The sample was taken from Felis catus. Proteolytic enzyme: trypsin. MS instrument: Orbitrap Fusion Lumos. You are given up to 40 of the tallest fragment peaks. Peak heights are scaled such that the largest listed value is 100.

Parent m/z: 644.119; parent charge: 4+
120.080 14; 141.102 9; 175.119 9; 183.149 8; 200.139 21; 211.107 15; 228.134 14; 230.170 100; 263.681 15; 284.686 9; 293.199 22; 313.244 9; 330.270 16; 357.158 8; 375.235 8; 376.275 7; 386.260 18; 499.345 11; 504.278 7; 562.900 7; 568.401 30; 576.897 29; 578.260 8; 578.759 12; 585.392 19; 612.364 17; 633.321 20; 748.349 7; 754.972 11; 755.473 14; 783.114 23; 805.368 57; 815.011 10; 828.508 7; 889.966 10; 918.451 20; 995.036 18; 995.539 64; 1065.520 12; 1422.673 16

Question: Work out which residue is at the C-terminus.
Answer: Arginine (R)

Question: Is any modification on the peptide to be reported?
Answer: Yes. Mods: a TMT 6/10/11-plex tag on K3 and a TMT 6/10/11-plex tag on K6.

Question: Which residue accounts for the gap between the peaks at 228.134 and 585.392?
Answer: Difference 357.258, in line with lysine (K) with a TMT 6/10/11-plex tag (residue mass 357.258).

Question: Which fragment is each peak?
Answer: 120.080 is Imm-F; 175.119 is y(1); 200.139 is a(2); 211.107 is b(2)-NH3; 228.134 is b(2); 230.170 is tag ion; 284.686 is b(3)-NH3++; 293.199 is b(3)++; 357.158 is int. PMQ; 375.235 is y(3); 504.278 is y(4); 568.401 is int. LK[TMT6plex]P; 576.897 is b(6)++; 585.392 is b(3); 633.321 is y(5); 748.349 is y(6); 754.972 is b(9)++; 755.473 is b(9)++ iso1; 805.368 is y(7); 828.508 is b(10)++; 889.966 is y(13)++; 918.451 is y(8); 995.036 is y(15)++; 1065.520 is y(9)

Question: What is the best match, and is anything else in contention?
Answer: NLK[TMT6plex]PIK[TMT6plex]PMQFLGDEETVR
P(correct): 99%

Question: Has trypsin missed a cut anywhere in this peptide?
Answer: No, none.

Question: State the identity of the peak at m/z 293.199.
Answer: What appears at m/z 293.199 is b(3)++, namely the first 3 residues (NLK), charge 2+.

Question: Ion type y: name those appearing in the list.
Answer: y1, y3, y4, y5, y6, y7, y8, y9, y13 and y15.

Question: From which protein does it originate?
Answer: Phosphoglycerate mutase (PGAM1, A0ABI7Y6N8), residues 301 to 318.